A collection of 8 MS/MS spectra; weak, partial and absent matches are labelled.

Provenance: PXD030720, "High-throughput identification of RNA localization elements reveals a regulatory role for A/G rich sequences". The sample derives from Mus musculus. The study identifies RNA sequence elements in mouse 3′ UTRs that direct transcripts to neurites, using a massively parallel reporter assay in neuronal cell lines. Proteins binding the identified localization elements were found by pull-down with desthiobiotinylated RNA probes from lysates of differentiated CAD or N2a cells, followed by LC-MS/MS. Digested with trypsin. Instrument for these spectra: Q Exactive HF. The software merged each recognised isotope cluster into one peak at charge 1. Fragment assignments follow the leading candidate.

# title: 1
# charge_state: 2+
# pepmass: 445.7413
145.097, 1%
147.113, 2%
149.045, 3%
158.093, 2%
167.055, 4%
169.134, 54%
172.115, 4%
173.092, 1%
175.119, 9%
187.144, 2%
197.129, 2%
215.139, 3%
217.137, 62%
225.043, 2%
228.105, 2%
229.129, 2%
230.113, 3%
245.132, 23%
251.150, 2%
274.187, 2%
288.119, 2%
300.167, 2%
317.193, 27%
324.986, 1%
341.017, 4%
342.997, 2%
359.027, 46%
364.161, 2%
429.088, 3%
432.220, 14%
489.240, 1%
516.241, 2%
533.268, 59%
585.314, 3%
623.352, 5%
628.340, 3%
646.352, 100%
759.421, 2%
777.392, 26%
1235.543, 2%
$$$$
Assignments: y1-17 158.093; y1 175.119; internal IT-28 187.144; internal IT-18 197.129; internal IT 215.139; a2 217.137; y2-17 229.129; b2 245.132; internal TDA 288.119; y3-17 300.167; y3 317.193; y4 432.220; y5-17 516.241; y5 533.268; y6-18 628.340; y6 646.352; y7 777.392
Best hit: LMITDAAR (99%)

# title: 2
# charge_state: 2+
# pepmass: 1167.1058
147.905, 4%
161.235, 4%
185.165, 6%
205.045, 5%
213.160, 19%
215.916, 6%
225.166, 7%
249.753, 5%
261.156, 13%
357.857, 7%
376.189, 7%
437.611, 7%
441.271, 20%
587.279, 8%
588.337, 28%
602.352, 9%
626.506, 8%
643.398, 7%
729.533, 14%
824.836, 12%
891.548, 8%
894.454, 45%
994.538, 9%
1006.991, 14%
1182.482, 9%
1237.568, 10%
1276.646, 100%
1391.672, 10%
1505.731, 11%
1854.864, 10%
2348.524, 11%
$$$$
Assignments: a2 185.165; b2 213.160; y2 261.156; internal VEF 376.189; b4 441.271; b5 588.337; y5 602.352; y7 894.454; y11 1276.646
Best hit: IVVEFLQNNPDAVYEDLINK (90%)

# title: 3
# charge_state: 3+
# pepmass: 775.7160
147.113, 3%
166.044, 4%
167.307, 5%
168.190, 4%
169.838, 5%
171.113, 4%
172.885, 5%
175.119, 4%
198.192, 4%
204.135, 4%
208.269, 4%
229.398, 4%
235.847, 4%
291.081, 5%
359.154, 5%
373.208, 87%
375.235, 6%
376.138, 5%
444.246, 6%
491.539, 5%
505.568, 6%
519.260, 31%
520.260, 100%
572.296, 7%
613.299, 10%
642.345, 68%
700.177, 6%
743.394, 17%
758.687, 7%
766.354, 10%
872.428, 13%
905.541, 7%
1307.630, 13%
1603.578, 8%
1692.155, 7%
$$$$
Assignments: y1 147.113; internal GL 171.113; internal QET 359.154; y3 373.208; y4 444.246; y6 642.345; y7 743.394; y8 872.428; b13-18 1307.630
Best hit: IAQQSEGAGLQQNQETPTAPEK (90%)

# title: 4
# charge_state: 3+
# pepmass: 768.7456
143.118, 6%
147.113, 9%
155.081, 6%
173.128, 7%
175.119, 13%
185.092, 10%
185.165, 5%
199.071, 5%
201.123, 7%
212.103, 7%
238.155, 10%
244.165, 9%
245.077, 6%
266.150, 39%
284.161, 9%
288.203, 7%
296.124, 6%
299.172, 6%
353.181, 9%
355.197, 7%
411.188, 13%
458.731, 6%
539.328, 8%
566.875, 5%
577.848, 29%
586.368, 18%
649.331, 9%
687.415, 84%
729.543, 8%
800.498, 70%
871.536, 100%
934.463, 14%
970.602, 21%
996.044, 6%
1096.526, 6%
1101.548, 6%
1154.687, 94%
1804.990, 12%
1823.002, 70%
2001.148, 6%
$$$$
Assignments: internal PG 155.081; y1 175.119; internal SP 185.092; b2-18 199.071; internal PPA 266.150; internal PSV 284.161; y2 288.203; b3-18 296.124; internal NLA 299.172; internal SPPA 353.181; internal PSVA 355.197; b4 411.188; y11^2 577.848; y5 586.368; y6 687.415; y7 800.498; y8 871.536; y9 970.602; y21^2 996.044; y11 1154.687; y19-18 1804.990; y19 1823.002
Best hit: [Acetyl]-SSPPAPGTAGPTSPSVALTNLALR (90%)

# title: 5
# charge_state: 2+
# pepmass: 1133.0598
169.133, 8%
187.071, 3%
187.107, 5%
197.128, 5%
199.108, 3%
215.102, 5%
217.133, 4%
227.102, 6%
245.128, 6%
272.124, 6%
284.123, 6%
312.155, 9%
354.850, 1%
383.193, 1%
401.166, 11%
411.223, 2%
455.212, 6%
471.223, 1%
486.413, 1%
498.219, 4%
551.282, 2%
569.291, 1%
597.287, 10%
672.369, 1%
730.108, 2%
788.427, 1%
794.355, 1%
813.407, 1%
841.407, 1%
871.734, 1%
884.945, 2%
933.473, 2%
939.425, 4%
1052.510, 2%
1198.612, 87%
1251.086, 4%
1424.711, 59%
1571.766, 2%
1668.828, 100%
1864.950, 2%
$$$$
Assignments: internal PV-28 169.133; internal GE 187.071; a2 187.107; internal PV 197.128; internal EP-28 199.108; b2 215.102; internal PF-28 217.133; internal EP 227.102; internal PF 245.128; b3 272.124; internal GEP 284.123; internal VGEP 383.193; b4 401.166; internal PFPE 471.223; b5 498.219; a6 569.291; b6 597.287; y6 788.427; a8 813.407; b8 841.407; y10 1198.612; y12 1424.711; y13 1571.766; y14 1668.828; y16 1864.950
Best hit: DVGEPVPFPEPPESFAFYIK (90%)

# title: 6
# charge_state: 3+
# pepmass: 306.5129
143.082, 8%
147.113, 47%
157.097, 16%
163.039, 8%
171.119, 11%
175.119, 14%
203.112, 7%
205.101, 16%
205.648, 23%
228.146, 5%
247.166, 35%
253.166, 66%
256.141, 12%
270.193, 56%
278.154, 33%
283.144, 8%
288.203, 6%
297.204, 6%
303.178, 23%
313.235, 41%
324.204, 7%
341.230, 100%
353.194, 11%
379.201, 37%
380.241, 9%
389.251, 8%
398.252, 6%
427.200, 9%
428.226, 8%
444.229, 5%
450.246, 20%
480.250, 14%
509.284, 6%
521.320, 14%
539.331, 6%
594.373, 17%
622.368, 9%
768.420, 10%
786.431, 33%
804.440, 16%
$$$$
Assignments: y1 147.113; b3^2 171.119; internal RA 228.146; b2-17 253.166; b2 270.193; y2 278.154; a3 313.235; b3-17 324.204; b3 341.230; y3 379.201; y4 480.250; b5-18 521.320; b5 539.331; b6-18 622.368; y7-18 786.431; y7 804.440
Best hit: IRAPTTMK (99%)

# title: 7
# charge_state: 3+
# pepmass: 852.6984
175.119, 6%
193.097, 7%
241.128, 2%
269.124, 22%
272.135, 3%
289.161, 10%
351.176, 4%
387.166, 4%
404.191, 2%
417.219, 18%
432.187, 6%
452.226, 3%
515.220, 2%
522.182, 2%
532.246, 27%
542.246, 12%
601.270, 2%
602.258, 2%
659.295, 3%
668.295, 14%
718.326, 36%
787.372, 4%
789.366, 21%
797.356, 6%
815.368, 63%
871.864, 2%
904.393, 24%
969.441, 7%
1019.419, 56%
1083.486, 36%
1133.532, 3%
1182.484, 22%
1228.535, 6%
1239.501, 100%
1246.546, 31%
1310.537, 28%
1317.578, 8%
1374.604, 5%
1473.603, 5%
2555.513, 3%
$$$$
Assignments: y1 175.119; internal PGN 269.124; y2-17 272.135; y2 289.161; b3 351.176; y3 417.219; internal PGNY 432.187; b4 452.226; y4-17 515.220; y4 532.246; b10^2 542.246; b12^2 659.295; b6 668.295; y5 718.326; a7 787.372; y6 789.366; b7-18 797.356; b7 815.368; y7 904.393; b9 969.441; y8 1019.419; b10 1083.486; y9 1182.484; b11-18 1228.535; y10 1239.501; b11 1246.546; y11 1310.537; b12 1317.578; b13 1374.604; y12 1473.603
Best hit: NVHTTDFPGNYAGYDDAWDQNR (99%)

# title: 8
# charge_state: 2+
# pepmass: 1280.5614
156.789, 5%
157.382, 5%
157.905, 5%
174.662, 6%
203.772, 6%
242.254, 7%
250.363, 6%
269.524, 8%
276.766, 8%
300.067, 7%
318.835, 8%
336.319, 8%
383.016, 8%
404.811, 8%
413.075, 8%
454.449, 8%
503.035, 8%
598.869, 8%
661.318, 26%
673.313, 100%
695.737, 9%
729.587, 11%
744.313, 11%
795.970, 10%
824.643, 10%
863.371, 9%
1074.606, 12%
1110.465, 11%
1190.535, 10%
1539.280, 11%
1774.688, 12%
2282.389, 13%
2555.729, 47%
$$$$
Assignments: y7 673.313; b17 1774.688
Best hit: APSENWAMEGGTDPETTLPGAEDGK (60%)